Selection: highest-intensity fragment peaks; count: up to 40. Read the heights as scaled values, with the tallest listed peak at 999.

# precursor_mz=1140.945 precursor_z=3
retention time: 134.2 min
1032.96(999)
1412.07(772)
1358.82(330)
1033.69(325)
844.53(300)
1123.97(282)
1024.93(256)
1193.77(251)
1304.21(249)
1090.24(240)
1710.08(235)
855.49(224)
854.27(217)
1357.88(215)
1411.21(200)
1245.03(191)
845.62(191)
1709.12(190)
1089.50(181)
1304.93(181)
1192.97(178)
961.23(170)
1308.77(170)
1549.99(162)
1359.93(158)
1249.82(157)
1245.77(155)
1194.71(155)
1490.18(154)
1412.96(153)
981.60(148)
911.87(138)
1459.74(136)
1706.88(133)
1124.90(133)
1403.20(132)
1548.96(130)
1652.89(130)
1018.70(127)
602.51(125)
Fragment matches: 602.51 -> y5; 844.53 -> y7 +LE; 981.60 -> y8 +H; 1548.96 -> y14; 1706.88 -> y16 +SA; 854.27 -> y16(2+); 1032.96 -> y19(2+) +PFI; 1089.50 -> y20(2+) +L; 1411.21 -> y26(2+); 1357.88 -> b13; 1459.74 -> b28(2+); 1358.82 -> y25-H2O(2+); 845.62 -> y7 M+1
First choice: KDLSGVSQTQISLPFISAGENGPLHLEVNLTR
ID confidence: 90%
Mods: none | Formula: C150H246N42O49 | Explained intensity: 37% | Backbone bonds with an ion: 9 of 31 | Organism: Staphylococcus aureus

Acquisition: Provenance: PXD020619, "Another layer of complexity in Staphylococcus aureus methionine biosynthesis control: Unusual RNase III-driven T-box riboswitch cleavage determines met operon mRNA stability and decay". The sample was obtained from Staphylococcus aureus subsp. aureus str. Newman. Digest: trypsin. MS/MS fragmentation: CID. Expect fragment mass errors of up to 0.5 m/z.